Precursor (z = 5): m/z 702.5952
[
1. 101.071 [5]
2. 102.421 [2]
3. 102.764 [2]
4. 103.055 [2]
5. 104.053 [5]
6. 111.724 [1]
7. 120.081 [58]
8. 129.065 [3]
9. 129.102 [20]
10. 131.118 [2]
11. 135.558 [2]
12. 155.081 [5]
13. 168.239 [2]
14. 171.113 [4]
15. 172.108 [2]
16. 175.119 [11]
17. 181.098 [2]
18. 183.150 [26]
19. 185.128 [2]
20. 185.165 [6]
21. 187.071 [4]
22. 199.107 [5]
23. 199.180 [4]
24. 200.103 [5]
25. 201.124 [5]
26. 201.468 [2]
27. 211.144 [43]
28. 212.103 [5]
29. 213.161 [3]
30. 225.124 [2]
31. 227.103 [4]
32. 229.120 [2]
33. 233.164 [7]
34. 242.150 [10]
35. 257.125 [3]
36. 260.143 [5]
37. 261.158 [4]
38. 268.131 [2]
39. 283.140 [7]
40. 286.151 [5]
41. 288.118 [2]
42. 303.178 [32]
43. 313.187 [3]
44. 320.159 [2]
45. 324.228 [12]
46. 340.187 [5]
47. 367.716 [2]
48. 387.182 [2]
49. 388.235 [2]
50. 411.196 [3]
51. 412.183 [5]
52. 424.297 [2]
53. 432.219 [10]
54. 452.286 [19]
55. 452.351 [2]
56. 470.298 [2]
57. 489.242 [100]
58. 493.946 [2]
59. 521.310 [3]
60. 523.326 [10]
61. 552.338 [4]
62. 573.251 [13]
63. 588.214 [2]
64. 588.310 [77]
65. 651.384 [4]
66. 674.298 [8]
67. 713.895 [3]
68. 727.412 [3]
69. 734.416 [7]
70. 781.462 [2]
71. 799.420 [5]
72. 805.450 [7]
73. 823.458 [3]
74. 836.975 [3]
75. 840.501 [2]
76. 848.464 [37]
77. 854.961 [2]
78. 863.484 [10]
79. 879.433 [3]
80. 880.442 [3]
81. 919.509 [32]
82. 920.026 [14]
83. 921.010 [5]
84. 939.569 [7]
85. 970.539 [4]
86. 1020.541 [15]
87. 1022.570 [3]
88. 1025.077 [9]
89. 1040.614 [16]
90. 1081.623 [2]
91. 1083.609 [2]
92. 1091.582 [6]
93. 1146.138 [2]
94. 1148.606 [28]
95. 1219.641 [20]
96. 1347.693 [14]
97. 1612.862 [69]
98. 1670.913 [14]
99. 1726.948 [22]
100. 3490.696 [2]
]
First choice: MKKPELLVTPTSTADILPLIQAGATAFLVGEQR 0.99
PTMs: none; Theoretical neutral mass: 3507.9375 Da; Share of listed intensity explained: 83%; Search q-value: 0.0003; Protein match: tRNA hydroxylation protein P2 (trhP2, O32035); Residues: 1-33; Measured neutral mass: 3507.940 Da; Order taken from the database: M1-K2, P4-L6, P10-T13, A14-D15, P18-L19, F27-L28
Fragment ions: 101.071 immonium Q | 104.053 immonium M | 120.081 immonium F | 129.065 internal-AG | 171.113 internal-TP-CO | 172.108 internal-QA-CO | 175.119 y1+ | 181.098 internal-TP-H2O | 183.150 internal-LP-CO | 185.165 internal-LV-CO | 187.071 internal-AD | 199.107 internal-TP | 200.103 internal-QA | 201.124 internal-VT | 211.144 internal-LP | 213.161 internal-LV | 227.103 internal-PE | 229.120 internal-DI | 233.164 internal-FL-CO | 242.150 internal-IQ | 257.125 internal-QAG | 260.143 b2+ | 261.158 internal-FL | 286.151 y2-NH3+ | 288.118 internal-TAD | 303.178 y2+ | 313.187 internal-IQA | 320.159 internal-TAF | 324.228 internal-ILP | 340.187 internal-PEL | 388.235 b3+ | 432.219 y3+ | 452.286 internal-PLIQ | 489.242 y4+ | 523.326 internal-PLIQA | 552.338 internal-PELLV | 573.251 internal-PTSTAD | 588.310 y5+ | 713.895 b13++ | 727.412 b6+ | 840.501 b7+ | 848.464 y7+ | 854.961 b16-NH3++ | 863.484 b16++ | 919.509 y8+ | 920.026 b17++ | 939.569 b8+ | 1020.541 y9+ | 1025.077 b19++ | 1040.614 b9+ | 1081.623 b20++ | 1083.609 y21-H2O++ | 1091.582 y10+ | 1148.606 y11+ | 1219.641 y12+ | 1347.693 y13+ | 1612.862 b15+ | 1670.913 y16+

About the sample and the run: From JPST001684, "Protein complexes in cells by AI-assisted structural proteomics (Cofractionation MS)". organism=Bacillus subtilis subsp. subtilis str. 168. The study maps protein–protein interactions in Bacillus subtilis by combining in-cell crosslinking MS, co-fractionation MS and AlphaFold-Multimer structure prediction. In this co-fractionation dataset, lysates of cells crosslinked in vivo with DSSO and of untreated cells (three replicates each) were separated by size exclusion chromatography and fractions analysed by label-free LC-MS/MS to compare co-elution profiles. The sample: strain: 168. The digestion used trypsin. MS instrument: Q Exactive.